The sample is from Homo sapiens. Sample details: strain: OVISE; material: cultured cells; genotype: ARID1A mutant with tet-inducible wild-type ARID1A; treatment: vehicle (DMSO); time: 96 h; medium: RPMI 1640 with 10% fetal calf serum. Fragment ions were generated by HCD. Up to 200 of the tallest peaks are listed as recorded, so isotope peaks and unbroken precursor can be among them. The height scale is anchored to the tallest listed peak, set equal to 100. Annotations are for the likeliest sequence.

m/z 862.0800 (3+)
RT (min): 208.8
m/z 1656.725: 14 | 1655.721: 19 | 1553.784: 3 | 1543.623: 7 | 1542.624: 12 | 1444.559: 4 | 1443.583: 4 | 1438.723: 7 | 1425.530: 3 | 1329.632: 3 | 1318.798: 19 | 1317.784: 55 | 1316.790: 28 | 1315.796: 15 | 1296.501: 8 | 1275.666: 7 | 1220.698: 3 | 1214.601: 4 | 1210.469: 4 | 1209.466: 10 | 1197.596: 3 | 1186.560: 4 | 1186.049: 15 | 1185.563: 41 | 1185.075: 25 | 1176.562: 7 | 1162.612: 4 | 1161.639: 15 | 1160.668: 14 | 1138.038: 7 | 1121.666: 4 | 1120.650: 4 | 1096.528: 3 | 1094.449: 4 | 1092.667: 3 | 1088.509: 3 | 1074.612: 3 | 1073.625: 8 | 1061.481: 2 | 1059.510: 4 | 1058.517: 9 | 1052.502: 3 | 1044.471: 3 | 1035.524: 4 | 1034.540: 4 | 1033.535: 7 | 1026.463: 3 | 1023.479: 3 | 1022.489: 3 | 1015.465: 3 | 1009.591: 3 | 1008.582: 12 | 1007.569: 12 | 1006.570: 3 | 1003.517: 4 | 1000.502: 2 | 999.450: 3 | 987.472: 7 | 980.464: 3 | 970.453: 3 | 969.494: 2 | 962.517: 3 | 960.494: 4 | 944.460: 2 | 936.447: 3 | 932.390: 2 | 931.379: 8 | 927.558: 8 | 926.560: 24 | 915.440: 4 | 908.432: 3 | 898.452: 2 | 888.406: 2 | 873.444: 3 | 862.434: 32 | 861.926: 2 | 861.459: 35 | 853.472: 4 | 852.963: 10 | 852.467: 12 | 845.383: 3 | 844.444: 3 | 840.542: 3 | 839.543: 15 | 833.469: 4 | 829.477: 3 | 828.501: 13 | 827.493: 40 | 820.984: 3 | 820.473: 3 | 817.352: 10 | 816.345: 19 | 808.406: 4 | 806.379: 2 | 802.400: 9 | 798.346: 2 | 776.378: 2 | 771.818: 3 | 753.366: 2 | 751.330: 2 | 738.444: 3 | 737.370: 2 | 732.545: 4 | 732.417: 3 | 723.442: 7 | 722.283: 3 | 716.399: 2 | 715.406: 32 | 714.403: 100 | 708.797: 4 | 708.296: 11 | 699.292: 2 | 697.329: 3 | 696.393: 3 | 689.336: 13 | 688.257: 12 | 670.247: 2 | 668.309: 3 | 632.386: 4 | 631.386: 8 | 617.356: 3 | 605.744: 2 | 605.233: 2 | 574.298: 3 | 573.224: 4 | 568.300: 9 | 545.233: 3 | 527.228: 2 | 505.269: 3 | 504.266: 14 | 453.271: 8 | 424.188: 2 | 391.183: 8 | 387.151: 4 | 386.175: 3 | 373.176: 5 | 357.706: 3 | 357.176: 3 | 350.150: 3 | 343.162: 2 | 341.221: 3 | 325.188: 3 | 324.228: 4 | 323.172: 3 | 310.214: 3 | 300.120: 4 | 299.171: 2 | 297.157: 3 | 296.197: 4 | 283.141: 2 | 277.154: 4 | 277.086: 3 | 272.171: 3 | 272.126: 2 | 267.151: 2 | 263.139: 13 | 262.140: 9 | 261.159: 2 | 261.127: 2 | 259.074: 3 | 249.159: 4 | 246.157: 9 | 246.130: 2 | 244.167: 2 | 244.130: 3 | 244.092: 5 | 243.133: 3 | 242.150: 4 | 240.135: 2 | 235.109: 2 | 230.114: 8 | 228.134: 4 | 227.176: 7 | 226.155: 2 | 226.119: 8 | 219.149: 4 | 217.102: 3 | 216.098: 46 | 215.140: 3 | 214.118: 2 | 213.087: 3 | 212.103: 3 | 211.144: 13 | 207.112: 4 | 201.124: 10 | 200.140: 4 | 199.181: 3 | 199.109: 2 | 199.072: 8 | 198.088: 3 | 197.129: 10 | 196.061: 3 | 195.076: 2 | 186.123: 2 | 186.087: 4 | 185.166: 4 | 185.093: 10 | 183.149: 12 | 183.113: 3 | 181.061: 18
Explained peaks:
ion	m/z
y2 +DK	262.140
y3 +E	391.183
y4 +L	504.266
y5 +L	617.356
y6 +P	714.403
y6++	357.706
y7 +L	827.493
y8 +V	926.560
y9 +F	1073.625
y10 +S	1160.668
y11 +D	1275.666
y12 +Y	1438.723
y13 +D	1553.784
y17++	1035.524
y20++ +PSD	1185.075
b2 +SQ	216.098
y2-H2O	244.130
y3-H2O	373.176
y6-H2O	696.393
y20-NH3++	1176.562
b2-H2O	198.088
b2-NH3	199.072
b19-H2O++	1088.509
int(PSD)	300.120
int(VLP)	310.214
int(LPL)	324.228
int(PSDS)	387.151
int(PLLE)	453.271
int(WDKD)	545.233
int(PLLED)	568.300
int(PSDSWD)	688.257
b2 isotope	217.102
y4 isotope	505.269
y6 isotope	715.406
y7 isotope	828.501
y8 isotope	927.558
ID: SQPSDSWDKDYDSFVLPLLEDK
How sure: very strong
Other candidates: none found
Chemical formula: C116H170N26O41; Calculated monoisotopic mass: 2583.2017 Da; Error: +6.4 ppm; Share of listed intensity explained: 32%; Backbone bonds with an ion: 14 of 21; Precursor neutral mass: 2583.218 Da